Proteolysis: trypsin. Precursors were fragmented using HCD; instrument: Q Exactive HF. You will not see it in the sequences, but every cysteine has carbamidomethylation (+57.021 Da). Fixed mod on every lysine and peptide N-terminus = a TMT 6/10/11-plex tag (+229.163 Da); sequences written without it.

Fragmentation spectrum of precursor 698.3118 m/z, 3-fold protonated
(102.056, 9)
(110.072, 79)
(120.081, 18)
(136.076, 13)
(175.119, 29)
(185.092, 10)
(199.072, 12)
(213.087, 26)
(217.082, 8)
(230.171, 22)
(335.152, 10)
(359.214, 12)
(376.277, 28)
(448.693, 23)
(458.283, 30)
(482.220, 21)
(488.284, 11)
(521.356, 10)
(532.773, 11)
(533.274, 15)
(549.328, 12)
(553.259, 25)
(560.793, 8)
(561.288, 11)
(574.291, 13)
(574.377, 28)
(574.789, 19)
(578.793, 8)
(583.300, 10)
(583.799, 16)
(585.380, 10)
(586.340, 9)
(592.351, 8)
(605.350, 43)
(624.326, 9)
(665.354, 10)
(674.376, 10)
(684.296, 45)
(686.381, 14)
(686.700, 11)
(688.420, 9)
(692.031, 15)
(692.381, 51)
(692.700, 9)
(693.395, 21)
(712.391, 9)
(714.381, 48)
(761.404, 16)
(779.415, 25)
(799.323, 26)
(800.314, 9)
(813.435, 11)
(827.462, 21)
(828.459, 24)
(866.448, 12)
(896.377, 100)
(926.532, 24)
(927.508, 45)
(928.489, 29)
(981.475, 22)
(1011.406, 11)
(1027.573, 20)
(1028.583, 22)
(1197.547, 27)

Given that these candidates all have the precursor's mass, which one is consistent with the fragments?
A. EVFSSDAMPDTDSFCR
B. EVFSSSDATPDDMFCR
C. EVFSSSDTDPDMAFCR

C
Matched b and y ions: 8 for A, 10 for B and 17 for C.

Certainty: confident, 99%
Interpreted peaks:
- 175.12: y1
- 335.15: y2
- 482.22: y3
- 553.26: y4
- 684.30: y5
- 799.32: y6
- 896.38: y7
- 448.69: y7^2+
- 1011.41: y8
- 359.21: b1
- 458.28: b2
- 605.35: b3
- 692.38: b4
- 779.42: b5
- 866.45: b6
- 981.48: b7
- 1197.55: b9
- 674.38: b4-18
- 761.40: b5-18
- 185.09: internal DP-28
- 199.07: internal DT-18
- 213.09: internal DP
- 217.08: internal DT
- 102.06: imm. E
- 120.08: imm. F
- 230.17: cleaved tag